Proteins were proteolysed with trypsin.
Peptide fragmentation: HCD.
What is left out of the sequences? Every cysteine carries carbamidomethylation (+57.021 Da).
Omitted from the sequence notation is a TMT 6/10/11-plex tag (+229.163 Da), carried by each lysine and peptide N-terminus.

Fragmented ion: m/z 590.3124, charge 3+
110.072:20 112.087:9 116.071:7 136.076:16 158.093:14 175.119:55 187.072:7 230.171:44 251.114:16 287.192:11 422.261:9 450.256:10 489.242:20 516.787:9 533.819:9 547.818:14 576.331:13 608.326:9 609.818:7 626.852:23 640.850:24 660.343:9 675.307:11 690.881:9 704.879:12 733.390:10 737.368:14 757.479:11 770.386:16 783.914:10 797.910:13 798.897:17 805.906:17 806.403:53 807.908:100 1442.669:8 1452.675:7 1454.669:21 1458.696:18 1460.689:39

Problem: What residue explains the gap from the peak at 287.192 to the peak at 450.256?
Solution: For a gap of 163.064, the match is tyrosine (Y), with residue mass 163.063.

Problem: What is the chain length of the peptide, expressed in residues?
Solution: 12 amino acid residues.

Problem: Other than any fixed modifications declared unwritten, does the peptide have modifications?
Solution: No, nothing to report.

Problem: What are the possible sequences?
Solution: GYTGEKGEQGER
Confidence: 99%
Other possibilities: none

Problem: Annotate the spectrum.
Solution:
y_1: 175.119
cleaved tag: 230.171
b_8^2: 640.850
y_4: 489.242
imm(Y): 136.076
b_6^2: 547.818
b_5: 737.368
y_1-NH3: 158.093
b_7^2: 576.331
b_11^2: 797.910
b_9^2: 704.879
b_1: 287.192
y_6: 675.307
b_2: 450.256
b_10^2: 733.390
y_10^2: 660.343
y_7^2: 516.787
imm(R-NH3): 112.087
a_2: 422.261
b_4: 608.326
y_9^2: 609.818

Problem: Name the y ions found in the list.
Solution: y1, y4, y6, y7, y9 and y10.